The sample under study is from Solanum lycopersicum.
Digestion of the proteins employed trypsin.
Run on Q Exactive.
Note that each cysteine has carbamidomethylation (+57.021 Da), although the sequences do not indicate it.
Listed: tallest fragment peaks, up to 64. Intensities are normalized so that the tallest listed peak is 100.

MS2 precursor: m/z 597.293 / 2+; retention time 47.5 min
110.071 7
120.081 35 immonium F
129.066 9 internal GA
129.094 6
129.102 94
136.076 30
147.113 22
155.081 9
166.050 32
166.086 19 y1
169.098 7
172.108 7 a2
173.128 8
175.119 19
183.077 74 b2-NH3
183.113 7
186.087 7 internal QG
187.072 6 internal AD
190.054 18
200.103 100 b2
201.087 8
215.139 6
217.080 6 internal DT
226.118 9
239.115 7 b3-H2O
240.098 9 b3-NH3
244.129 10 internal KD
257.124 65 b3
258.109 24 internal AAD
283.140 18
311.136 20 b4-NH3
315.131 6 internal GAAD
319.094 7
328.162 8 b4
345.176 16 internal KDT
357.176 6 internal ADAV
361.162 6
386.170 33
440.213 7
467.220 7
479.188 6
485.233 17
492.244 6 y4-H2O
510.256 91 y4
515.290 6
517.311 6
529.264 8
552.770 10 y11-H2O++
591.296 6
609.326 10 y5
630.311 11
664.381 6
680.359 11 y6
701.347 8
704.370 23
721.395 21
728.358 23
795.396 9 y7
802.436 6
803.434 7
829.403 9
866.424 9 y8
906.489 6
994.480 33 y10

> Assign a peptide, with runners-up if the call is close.
#1 AQGAADAVKDTF (high)